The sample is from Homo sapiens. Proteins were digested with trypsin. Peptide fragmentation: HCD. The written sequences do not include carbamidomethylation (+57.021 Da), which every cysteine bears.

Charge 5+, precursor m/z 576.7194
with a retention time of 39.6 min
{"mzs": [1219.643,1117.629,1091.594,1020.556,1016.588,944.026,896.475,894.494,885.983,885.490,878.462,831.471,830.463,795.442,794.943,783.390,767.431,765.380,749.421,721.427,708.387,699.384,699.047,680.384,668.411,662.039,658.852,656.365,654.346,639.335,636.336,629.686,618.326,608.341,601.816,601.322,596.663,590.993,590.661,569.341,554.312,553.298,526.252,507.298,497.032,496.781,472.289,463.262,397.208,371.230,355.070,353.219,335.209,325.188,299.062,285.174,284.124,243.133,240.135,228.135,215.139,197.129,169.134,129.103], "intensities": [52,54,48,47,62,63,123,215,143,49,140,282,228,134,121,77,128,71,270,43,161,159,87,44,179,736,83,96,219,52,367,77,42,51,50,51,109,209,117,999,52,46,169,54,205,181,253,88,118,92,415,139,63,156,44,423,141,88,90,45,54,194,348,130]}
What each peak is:
int. PV-28	169.134
int. PV	197.129
int. EL-28	215.139
y4-17(2+)	228.135
b2-18	240.135
int. EL	243.133
int. PGE	284.124
y5(2+)	285.174
int. PVQ	325.188
b3-18	353.219
b3	371.230
int. LPGE	397.208
y4	472.289
b5-18	507.298
int. PGELE	526.252
y5	569.341
y16(3+)	596.663
y17(3+)	629.686
b6-18	636.336
b6	654.346
y18(3+)	662.039
y6	668.411
y12(2+)	680.384
b7-18	749.421
b7	767.431
y14(2+)	794.943
y14(2+) iso1	795.442
y15(2+)	830.463
y7	831.471
b8-18	878.462
y16-18(2+)	885.490
y16-17(2+)	885.983
y16(2+)	894.494
b8	896.475
y17(2+)	944.026
y9	1016.588
y10	1117.629
Likeliest peptide: EKLPGELEPVQATQNKTGKYVPPSLR
Est. probability: 0.99
PTMs: none
Intensity explained: 72%
Observed mass: 2878.561 Da
Order taken from the database: E1-L3, P4-E6, T13-Q14, N15-K16, G18-K19, P23-R26